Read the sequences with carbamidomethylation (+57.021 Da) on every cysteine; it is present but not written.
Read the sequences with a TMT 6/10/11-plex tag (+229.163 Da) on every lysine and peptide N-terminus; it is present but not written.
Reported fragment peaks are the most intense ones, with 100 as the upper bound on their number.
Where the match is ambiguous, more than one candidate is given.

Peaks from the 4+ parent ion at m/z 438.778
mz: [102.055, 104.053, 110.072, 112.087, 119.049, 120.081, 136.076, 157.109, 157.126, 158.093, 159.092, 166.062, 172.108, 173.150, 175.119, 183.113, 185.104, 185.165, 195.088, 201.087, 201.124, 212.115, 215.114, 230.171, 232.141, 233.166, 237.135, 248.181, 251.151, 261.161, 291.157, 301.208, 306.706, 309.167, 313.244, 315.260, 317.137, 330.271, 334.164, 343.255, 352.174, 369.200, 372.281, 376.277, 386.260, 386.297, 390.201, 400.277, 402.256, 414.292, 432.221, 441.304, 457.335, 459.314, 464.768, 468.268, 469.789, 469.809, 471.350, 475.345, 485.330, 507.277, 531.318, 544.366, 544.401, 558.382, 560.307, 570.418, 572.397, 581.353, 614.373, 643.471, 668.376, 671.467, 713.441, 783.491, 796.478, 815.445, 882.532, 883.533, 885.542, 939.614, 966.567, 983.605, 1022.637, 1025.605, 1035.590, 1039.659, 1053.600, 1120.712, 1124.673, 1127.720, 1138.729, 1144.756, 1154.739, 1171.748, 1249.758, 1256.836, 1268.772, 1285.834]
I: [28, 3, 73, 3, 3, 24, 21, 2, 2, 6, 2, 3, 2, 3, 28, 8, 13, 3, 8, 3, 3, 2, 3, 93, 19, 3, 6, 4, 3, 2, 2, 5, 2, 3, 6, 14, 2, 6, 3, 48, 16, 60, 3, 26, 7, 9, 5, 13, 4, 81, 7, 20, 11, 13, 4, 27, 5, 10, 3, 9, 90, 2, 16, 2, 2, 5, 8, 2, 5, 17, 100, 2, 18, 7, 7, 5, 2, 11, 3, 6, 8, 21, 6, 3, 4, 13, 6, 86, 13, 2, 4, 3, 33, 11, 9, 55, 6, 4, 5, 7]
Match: LAAEVTKLVHGR (confidence 99%)
Mods: only the fixed ones
Formula: C73[13C]8H140N20[15N]2O20
Calculated monoisotopic mass: 1751.0823 Da
Share of listed intensity explained: 73%
Precursor neutral mass: 1751.083 Da
Order taken from the database: none
Peak annotations:
  175.119 y1 +R
  232.141 y2 +G
  369.200 y3 +H
  185.104 y3++
  468.268 y4 +V
  581.353 y5 +L
  469.809 y6++ +K
  1039.659 y7 +T
  1138.729 y8 +V
  343.255 b1 +L
  414.292 b2 +A
  485.330 b3 +A
  614.373 b4 +E
  713.441 b5 +V
  1171.748 b7 +TK
  157.109 y1-H2O
  158.093 y1-NH3
  215.114 y2-NH3
  352.174 y3-NH3
  1022.637 y7-NH3
  1120.712 y8-H2O
  1249.758 y9-H2O
  796.478 b6-H2O
  315.260 a1
  386.297 a2
  457.335 a3
  183.113 int. VT-H2O
  195.088 int. HG
  201.087 int. AE
  201.124 int. VT
  237.135 int. VH
  441.304 int. TK-H2O
  459.314 int. TK
  471.350 int. KL
  558.382 int. VTK
  570.418 int. KLV
  572.397 int. TKL
  671.467 int. VTKL
  102.055 immonium E
  110.072 immonium H
  112.087 immonium R-NH3
  230.171 intact tag

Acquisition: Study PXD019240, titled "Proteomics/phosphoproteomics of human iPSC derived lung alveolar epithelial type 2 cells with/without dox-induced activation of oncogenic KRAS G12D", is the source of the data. Organism of origin: Homo sapiens. Sample details: strain: iPSC line with NKX2-1 GFP and SFTPC tdTomato reporters; material: iPSC-derived alveolar epithelial type 2 cells; genotype: doxycycline-inducible KRAS G12D in AAVS1; extract: whole proteome; tmt mix: doxycycline vs vehicle. Peptides were generated by digestion with trypsin. The instrument was Q Exactive HF-X. Processing: isotope clusters collapsed and converted to charge 1; other peaks left as measured.